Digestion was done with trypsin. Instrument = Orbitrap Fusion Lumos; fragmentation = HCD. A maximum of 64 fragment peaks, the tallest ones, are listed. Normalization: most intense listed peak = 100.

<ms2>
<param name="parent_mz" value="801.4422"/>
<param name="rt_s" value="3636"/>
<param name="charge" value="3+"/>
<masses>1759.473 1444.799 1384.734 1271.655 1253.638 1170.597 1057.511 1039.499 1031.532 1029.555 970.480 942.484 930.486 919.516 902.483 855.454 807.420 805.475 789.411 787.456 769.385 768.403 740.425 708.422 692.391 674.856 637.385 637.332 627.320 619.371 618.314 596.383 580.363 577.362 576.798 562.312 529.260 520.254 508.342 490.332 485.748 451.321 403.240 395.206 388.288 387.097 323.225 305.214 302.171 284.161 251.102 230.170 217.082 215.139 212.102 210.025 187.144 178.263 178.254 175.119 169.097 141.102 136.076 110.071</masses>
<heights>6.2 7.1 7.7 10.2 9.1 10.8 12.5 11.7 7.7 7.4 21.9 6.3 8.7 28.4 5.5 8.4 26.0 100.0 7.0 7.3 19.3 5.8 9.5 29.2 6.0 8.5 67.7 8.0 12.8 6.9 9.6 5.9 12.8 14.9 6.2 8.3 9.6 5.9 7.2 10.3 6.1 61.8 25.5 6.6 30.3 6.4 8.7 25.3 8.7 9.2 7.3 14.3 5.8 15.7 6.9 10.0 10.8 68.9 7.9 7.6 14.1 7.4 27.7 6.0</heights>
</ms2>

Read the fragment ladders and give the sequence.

Precursor m/z 801.4422, charge 3+, neutral mass 2401.305 Da.

From the C-terminus, the y series, with water plus one proton (19.018) as its origin:
y1 451.321: +432.303 = K(+304.21)
y2 580.363: +129.042 = E
y3 637.385: +57.022 = G
y4 708.422: +71.037 = A
y5 805.475: +97.053 = P
y6 919.516: +114.041 = N
The whole peptide (MH+) lies 1482.80 above the last y ion, matching residues not identified by this step

We read the b series from the N-terminus, starting from a proton (1.007):
b(n) 807.420: +806.413 = residues not identified by this step
b(n) 970.480: +163.060 = Y
b(n) 1057.511: +87.031 = S
b(n) 1170.597: +113.086 = L/I
b(n) 1271.655: +101.058 = T
b(n) 1384.734: +113.079 = L/I

Between the cleavages of b 1384.734 and y 919.516, by the precursor mass: 99.07 = V

These singly charged ions give only part of the sequence: <806.413>YSLTLVNPAGEK(tmtpro). Leu and Ile weigh the same, so both are written L.

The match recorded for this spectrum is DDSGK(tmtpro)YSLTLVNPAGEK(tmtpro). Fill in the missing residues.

806.413 = DDSGK(tmtpro) (calculated 806.409)
Calculated mass 2401.299 Da; observed 2401.305 Da.

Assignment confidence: confident
Peak annotations: 136.08 = Y immonium | 141.10 = int PA-CO | 169.10 = int PA | 187.14 = int LT-CO | 212.10 = int NP | 215.14 = int LT | 251.10 = int YS | 284.16 = int SLT-H2O | 302.17 = int SLT | 305.21 = tag ion | 395.21 = b5-H2O^2 | 403.24 = y5^2 | 451.32 = y1 | 485.75 = b6^2 | 490.33 = int GK(tmtpro) | 520.25 = b7-H2O^2 | 529.26 = b7^2 | 576.80 = b8-H2O^2 | 577.36 = int SGK(tmtpro) | 580.36 = y2 | 619.37 = y3-H2O | 627.32 = b9-H2O^2 | 637.39 = y3 | 692.39 = int DSGK(tmtpro) | 708.42 = y4 | 740.43 = int SGK(tmtpro)Y | 787.46 = y5-H2O | 789.41 = b5-H2O | 805.48 = y5 | 807.42 = b5 | 902.48 = y6-NH3 | 919.52 = y6 | 942.48 = a6 | 970.48 = b6 | 1039.50 = b7-H2O | 1057.51 = b7 | 1170.60 = b8 | 1253.64 = b9-H2O | 1271.66 = b9 | 1384.73 = b10